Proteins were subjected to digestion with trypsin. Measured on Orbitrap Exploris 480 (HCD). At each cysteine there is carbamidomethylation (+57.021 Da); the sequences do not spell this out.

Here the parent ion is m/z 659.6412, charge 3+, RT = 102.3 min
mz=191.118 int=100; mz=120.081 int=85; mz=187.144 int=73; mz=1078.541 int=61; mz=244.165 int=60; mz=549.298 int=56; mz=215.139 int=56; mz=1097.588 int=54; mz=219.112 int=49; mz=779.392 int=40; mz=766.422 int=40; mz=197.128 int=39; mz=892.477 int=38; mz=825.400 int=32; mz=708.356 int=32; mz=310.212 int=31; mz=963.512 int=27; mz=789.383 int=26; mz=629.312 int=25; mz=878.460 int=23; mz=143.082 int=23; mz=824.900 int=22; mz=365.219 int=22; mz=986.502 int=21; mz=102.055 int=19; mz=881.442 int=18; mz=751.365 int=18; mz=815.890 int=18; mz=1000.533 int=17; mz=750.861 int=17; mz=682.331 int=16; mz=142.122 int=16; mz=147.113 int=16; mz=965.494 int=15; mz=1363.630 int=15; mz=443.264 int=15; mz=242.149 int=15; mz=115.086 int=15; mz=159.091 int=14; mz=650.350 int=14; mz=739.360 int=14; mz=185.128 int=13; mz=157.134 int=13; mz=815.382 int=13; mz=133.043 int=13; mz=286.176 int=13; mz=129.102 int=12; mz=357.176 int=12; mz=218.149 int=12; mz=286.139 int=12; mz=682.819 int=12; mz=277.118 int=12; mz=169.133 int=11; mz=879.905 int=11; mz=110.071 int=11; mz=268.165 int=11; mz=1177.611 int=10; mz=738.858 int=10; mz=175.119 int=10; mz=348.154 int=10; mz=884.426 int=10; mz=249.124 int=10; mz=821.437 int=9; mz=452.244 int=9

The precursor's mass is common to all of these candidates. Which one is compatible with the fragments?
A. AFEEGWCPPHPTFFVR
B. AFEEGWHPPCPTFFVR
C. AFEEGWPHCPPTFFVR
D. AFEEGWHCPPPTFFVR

Option: A; peptide: AFEEGWCPPHPTFFVR.

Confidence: 99%
Assigned peaks: 102.055 (immonium E), 110.071 (immonium H), 120.081 (immonium F), 133.043 (immonium C(cam)), 159.091 (immonium W), 175.119 (y1), 191.118 (a2), 219.112 (b2), 348.154 (b3), 452.244 (y7^2+), 549.298 (y9^2+), 629.312 (y10^2+), 750.861 (y12^2+), 751.365 (y12^2+ M+1), 766.422 (y6), 815.382 (y13^2+), 815.890 (y13^2+ M+1), 879.905 (y14^2+), 1000.533 (y8), 1097.588 (y9)
Likely co-fragmented peptide: AAVDALEDAVFAK, 2+, precursor 660.35. Ions: 143.082 (b2), 147.113 (y1), 218.149 (y2), 242.149 (b3), 357.176 (b4), 365.219 (y3), 650.350 (y6), 779.392 (y7), 892.477 (y8), 963.512 (y9), 1078.541 (y10), 1177.611 (y11)